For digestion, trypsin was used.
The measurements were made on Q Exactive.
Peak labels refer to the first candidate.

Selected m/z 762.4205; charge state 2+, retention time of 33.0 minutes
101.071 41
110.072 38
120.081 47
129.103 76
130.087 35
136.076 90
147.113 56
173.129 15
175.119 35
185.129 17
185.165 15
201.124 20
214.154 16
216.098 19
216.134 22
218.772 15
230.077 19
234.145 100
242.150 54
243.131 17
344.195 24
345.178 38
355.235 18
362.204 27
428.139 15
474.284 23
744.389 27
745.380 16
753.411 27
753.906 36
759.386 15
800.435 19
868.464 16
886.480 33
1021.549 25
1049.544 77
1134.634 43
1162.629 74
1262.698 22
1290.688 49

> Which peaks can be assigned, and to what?
* 101.071 = imm Q
* 120.081 = imm F
* 129.103 = y1-H2O
* 130.087 = y1-NH3
* 136.076 = imm Y
* 147.113 = y1
* 214.154 = internal LQ-CO
* 216.098 = internal QS
* 216.134 = y2-H2O
* 234.145 = y2
* 242.150 = internal LQ
* 344.195 = y3-H2O
* 345.178 = y3-NH3
* 362.204 = y3
* 474.284 = b4
* 753.411 = precursor-H2O++
* 753.906 = precursor-NH3++
* 868.464 = b8-H2O
* 886.480 = b8
* 1021.549 = a9
* 1049.544 = b9
* 1134.634 = a10
* 1162.629 = b10
* 1262.698 = a11
* 1290.688 = b11

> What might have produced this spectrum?
FGLRPEVSYLQSK [0.99]

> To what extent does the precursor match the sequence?
By calculation the m/z is 762.4145, which means an error of +7.9 ppm.

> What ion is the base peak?
m/z: 234.145 | Ion: y2 | Description: the last 2 residues (SK), charge 1+

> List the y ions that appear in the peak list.
y1, y2 and y3.

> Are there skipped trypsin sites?
There are none.